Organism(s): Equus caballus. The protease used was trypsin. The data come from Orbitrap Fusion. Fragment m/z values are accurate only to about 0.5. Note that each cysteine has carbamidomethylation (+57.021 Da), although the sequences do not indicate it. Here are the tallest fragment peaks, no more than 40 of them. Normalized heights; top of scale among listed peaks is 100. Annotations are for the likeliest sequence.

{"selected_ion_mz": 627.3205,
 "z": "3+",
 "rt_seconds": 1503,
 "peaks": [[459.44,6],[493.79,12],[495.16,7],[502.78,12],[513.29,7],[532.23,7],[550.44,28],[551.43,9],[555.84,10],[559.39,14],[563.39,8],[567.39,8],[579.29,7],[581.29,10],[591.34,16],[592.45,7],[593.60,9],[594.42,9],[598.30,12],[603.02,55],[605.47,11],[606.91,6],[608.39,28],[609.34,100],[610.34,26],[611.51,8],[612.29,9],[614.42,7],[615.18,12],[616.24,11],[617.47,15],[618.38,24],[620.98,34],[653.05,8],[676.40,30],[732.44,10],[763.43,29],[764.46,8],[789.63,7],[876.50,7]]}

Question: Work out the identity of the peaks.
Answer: {"579.29": "y4", "676.40": "y5", "763.43": "y6", "876.50": "y7", "614.42": "y10 2+", "459.44": "b7 2+", "502.78": "b8 2+", "559.39": "b9 2+", "603.02": "b10 2+", "550.44": "b9-H2O 2+", "764.46": "y6 M+1"}

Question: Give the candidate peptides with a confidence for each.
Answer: {"M(ox)RHVITYSLSPFEQR": "almost certain, 99%"}

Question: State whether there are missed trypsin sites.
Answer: 1 (after R2).

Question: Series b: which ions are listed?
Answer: b7, b8, b9 and b10.

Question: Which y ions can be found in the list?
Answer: y4, y5, y6, y7 and y10.

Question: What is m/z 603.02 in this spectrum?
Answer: mz=603.02; ion=b10 2+; description=the first 10 residues (MRHVITYSLS), charge 2+